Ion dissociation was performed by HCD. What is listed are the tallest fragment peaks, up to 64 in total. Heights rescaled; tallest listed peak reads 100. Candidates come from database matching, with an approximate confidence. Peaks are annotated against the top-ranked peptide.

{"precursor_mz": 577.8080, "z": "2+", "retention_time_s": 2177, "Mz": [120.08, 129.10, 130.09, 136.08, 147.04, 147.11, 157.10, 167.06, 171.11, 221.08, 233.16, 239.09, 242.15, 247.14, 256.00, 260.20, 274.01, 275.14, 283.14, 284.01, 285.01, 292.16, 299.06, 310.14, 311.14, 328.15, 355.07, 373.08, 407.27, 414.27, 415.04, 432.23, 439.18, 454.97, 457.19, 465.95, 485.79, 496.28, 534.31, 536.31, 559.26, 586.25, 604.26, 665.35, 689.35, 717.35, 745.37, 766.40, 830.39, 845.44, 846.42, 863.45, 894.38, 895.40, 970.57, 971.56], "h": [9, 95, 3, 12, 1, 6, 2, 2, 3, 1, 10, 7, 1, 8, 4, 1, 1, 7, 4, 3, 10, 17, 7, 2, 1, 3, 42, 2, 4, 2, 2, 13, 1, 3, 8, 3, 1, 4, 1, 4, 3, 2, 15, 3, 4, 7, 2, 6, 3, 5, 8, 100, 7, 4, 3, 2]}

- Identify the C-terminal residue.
  K, that is, lysine.

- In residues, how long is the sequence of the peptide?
  Residues: 9.

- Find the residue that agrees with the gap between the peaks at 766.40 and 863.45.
  The gap equals 97.05 and corresponds to proline (P), which has a residue mass of 97.05.

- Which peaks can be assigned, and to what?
  147.11 = y1, 260.20 = y2, 407.27 = y3, 536.31 = y4, 665.35 = y5, 766.40 = y6, 863.45 = y7, 432.23 = y7^2, 496.28 = y8^2, 292.16 = b2, 129.10 = y1-H2O, 130.09 = y1-NH3, 845.44 = y7-H2O, 846.42 = y7-NH3, 275.14 = b2-NH3, 310.14 = int PTE-H2O, 328.15 = int PTE, 457.19 = int PTEE, 604.26 = int PTEEF, 717.35 = int PTEEFI, 120.08 = immonium F, 136.08 = immonium Y

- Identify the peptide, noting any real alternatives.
  YKPTEEFIK
ID confidence: very high, 99%

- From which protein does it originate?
  Protein phosphatase 1 regulatory subunit 14C (PPP1R14C, Q8TAE6), residues 137 to 145.

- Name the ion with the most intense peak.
  Ion y7 is the peak at m/z 863.45: the last 7 residues (PTEEFIK), charge 1+.

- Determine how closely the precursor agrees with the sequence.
  Calculated m/z: 577.8082; error: -0.4 ppm.

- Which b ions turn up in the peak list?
  b2.